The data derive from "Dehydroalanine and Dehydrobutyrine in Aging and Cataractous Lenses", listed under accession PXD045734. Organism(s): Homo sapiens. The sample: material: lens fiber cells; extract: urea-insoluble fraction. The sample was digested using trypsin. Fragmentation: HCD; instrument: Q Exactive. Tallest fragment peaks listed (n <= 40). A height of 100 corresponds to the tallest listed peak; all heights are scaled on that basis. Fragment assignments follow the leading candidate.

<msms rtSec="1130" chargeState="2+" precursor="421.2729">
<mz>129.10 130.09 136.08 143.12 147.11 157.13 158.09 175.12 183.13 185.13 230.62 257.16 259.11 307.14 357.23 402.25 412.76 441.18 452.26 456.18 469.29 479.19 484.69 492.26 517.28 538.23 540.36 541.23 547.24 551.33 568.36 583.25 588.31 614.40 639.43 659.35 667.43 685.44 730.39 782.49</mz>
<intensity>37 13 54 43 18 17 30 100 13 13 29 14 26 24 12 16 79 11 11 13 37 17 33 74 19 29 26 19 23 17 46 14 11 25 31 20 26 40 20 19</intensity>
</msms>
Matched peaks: 175.12 (y1 +R), 614.40 (y5), 685.44 (y6 +A), 469.29 (b4), 568.36 (b5 +V), 667.43 (b6 +V), 158.09 (y1-NH3), 257.16 (y2-NH3), 452.26 (b4-NH3), 551.33 (b5-NH3), 540.36 (a5), 639.43 (a6), 412.76 (parent-NH3^2)
Leading candidate: RALQVVR
Confidence in the match: 98%
Mass error: +2.2 ppm
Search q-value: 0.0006
Precursor neutral mass: 840.531 Da
Termini: one end was not made by the enzyme